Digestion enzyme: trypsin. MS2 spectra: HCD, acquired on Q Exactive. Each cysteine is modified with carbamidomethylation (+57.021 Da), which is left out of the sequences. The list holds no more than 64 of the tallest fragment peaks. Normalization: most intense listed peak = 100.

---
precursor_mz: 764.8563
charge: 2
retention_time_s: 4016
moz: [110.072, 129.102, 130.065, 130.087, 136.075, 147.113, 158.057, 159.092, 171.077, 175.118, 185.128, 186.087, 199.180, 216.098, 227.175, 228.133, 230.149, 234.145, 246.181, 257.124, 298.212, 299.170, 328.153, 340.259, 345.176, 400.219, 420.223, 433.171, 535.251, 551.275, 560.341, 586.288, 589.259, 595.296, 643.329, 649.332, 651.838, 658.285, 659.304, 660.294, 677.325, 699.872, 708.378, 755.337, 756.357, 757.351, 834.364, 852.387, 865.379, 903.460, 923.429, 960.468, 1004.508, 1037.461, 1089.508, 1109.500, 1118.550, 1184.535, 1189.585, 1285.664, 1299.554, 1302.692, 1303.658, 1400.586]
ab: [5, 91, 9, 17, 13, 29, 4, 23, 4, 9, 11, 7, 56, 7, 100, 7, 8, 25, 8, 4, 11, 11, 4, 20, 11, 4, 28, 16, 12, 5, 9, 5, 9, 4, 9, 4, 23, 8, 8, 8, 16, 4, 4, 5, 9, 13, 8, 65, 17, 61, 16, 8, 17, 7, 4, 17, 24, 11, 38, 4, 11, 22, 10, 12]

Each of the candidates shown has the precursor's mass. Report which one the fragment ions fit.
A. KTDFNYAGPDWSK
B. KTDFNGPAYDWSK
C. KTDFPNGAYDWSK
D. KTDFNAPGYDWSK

Option: D; peptide: KTDFNAPGYDWSK.

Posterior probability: 99%
Peaks accounted for:
y_1-H2O	129.10
y_7	852.39
y_1	147.11
y_3	420.22
y_2	234.15
immonium W	159.09
y_1-NH3	130.09
b_10	1109.50
y_8	923.43
int(PGYD)	433.17
b_6	677.33
immonium Y	136.08
b_7-NH3	757.35
y_4	535.25
y_10	1184.54
b_3	345.18
y_11	1299.55
b_5-NH3	589.26
b_6-NH3	660.29
b_2	230.15
y_9	1037.46
y_6	755.34
b_3-NH3	328.15
a_6	649.33
Probably mixed in: ILIANTPMDADKVK, charge 2, m/z 764.92; its peaks: b_2 227.18, y_2 246.18, b_3 340.26, y_5 560.34, y_8 903.46, y_9 1004.51, y_10 1118.55, y_11 1189.59